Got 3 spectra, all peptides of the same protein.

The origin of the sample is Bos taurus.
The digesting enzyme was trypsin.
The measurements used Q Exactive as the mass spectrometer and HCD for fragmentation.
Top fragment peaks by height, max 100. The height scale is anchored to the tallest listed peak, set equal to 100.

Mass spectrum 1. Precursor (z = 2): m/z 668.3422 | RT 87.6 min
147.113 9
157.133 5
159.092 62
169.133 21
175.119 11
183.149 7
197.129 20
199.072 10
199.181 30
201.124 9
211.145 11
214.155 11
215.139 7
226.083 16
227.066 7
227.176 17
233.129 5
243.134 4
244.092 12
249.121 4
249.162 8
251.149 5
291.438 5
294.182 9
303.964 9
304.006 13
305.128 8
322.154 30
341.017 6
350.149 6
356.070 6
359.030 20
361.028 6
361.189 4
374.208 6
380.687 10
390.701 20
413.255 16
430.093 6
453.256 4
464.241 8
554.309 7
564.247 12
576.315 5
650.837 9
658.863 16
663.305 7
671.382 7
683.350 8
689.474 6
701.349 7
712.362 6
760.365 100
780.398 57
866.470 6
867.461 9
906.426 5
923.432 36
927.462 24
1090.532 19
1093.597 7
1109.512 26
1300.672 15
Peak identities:
- y1 +K, 147.113
- y5, 564.247
- y6 +V, 663.305
- y7 +P, 760.365
- y7^2, 380.687
- y8 +Y, 923.432
- y9 +W, 1109.512
- b2 +LL, 227.176
- b3 +W, 413.255
- b4 +Y, 576.315
- a2, 199.181
- immonium W, 159.092
Top hit: LLWYPVMNGDK
Confidence: 99%
Not ruled out: none close
Probably co-isolated: ENPVYTPLYFPEELHR (3+, m/z 668.67): y1 175.119, b2 244.092, y4 554.309, y5 683.350, y6 780.398, y8 1090.532, y10 1300.672

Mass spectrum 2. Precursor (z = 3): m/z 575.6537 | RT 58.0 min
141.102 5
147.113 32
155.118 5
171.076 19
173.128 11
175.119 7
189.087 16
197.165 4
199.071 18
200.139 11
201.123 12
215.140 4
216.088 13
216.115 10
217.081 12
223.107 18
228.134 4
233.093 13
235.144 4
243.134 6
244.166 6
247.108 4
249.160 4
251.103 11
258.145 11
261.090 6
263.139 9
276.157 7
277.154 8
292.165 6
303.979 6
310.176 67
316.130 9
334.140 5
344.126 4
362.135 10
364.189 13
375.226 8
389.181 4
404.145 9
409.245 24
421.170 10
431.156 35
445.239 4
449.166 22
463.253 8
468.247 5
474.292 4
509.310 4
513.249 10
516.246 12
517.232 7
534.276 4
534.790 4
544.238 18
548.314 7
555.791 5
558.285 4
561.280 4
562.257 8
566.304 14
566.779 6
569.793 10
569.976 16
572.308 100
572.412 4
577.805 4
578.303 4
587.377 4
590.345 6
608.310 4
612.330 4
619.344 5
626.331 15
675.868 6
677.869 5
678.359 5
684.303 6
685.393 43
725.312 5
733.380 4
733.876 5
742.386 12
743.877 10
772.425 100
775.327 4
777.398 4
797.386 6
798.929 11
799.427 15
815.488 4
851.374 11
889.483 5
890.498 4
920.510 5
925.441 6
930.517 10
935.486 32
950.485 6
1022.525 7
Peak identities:
- y1 +K, 147.113
- y2 +E, 276.157
- y3 +V, 375.226
- y4 +V, 474.292
- y5 +L, 587.377
- y7 +DL, 815.488
- y8 +D, 930.517
- y10^2 +SH, 577.805
- y12^2 +SI, 677.869
- y13^2 +E, 742.386
- y14^2 +L, 798.929
- b9^2, 513.249
- b10^2 +L, 569.793
- b11^2 +L, 626.331
- b12^2 +V, 675.868
- y2-H2O, 258.145
- y13-H2O^2, 733.380
- y13-NH3^2, 733.876
- b10-NH3^2, 561.280
- parent-NH3^3, 569.976
- y10^2+i, 578.303
- y14^2+i, 799.427
Top hit: KLESISHDDLLVVEK
Confidence: 99%
Not ruled out: none close
Probably co-isolated: ESYSIYVYK (2+, m/z 576.28): b2 217.081, y2 310.176, y3 409.245, y4 572.308, y5 685.393, y6 772.425, y7 935.486, y8 1022.525

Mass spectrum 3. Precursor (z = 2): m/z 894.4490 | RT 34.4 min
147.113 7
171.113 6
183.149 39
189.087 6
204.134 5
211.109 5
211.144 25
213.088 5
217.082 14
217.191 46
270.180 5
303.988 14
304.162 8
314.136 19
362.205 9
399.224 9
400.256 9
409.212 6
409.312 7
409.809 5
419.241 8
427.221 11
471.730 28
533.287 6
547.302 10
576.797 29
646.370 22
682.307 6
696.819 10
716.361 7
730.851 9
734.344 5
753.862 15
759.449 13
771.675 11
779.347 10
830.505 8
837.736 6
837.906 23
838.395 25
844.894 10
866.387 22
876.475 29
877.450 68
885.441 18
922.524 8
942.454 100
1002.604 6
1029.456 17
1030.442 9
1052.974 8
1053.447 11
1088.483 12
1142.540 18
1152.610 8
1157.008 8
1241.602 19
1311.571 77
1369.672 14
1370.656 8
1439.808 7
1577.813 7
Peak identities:
- y1 +K, 147.113
- y2 +G, 204.134
- y4 +AS, 362.205
- y9, 779.347
- y10 +S, 866.387
- y11 +Y, 1029.456
- y12 +L, 1142.540
- y13 +V, 1241.602
- y14 +Q, 1369.672
- y15^2 +H, 753.862
- y17^2 +PA, 837.906
- b2 +IP, 211.144
- b4 +AH, 419.241
- b5 +Q, 547.302
- b6 +V, 646.370
- b7 +L, 759.449
- b8 +Y, 922.524
- a2, 183.149
- parent-H2O^2, 885.441
- int(PAHQV), 533.287
Top hit: IPAHQVLYSTSGGDASGK
Confidence: 99%
Not ruled out: none close

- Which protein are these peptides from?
  Myoferlin (MYOF, F1N3I4).